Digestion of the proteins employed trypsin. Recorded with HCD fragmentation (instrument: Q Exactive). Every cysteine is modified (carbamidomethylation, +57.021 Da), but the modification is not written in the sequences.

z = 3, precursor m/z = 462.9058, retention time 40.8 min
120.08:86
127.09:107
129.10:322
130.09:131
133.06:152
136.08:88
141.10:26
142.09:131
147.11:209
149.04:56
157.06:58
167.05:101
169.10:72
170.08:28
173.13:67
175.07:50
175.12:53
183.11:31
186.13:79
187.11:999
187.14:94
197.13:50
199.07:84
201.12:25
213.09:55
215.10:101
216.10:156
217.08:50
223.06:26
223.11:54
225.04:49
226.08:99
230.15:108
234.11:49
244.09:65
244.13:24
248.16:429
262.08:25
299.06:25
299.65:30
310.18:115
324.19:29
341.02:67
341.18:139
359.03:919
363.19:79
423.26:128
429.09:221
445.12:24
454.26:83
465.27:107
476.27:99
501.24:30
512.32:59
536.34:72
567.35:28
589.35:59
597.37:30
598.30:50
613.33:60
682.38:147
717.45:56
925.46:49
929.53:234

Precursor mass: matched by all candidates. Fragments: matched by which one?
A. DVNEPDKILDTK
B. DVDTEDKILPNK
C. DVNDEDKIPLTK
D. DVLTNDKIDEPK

A = DVNEPDKILDTK. Counting the matched b and y ions gives 9 for A, 2 for B, 3 for C and 3 for D.

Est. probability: 90%
Matched peaks: 129.10 is y1-H2O | 130.09 is y1-NH3 | 147.11 is y1 | 187.11 is a2 | 215.10 is b2 | 230.15 is y2-H2O | 248.16 is y2 | 341.18 is PDK internal | 363.19 is y3 | 454.26 is PDKI internal | 465.27 is y8 2+ | 476.27 is y4 | 567.35 is PDKIL internal | 589.35 is y5 | 682.38 is PDKILD internal | 717.45 is y6 | 929.53 is y8